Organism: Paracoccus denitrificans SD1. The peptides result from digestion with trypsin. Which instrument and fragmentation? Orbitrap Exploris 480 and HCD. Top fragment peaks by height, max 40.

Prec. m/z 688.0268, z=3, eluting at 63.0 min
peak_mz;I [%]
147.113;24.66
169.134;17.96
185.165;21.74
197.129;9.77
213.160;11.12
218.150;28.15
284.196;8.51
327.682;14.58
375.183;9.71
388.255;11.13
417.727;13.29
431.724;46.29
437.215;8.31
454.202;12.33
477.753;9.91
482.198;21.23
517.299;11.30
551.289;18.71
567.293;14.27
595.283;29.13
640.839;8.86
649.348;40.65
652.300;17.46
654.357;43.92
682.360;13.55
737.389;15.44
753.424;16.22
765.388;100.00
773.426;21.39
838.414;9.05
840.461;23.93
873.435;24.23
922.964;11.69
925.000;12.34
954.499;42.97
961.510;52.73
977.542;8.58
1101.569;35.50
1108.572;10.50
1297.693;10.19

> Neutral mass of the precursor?
A neutral mass of 2061.059 Da follows from (m/z − 1.00728) × 3.

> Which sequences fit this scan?
GGTEHLGLPVFNSVHEAVAK (confidence 0.99)

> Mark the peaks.
147.113 [y1+], 169.134 [internal PV-CO], 197.129 [internal PV], 218.150 [y2+], 284.196 [internal LGL], 327.682 [y6++], 388.255 [y4+], 431.724 [b9++], 437.215 [internal EHLG], 454.202 [a5+], 477.753 [y9++], 482.198 [b5+], 517.299 [y5+], 551.289 [y10++], 595.283 [b6+], 640.839 [y12-NH3++], 649.348 [y12++], 652.300 [b7+], 654.357 [y6+], 737.389 [a8+], 753.424 [y7+], 765.388 [b8+], 840.461 [y8+], 873.435 [b17++], 922.964 [b18++], 954.499 [y9+], 961.510 [b10+], 1101.569 [y10+], 1108.572 [b11+], 1297.693 [y12+]

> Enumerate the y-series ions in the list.
y1, y2, y4, y5, y6, y7, y8, y9, y10 and y12.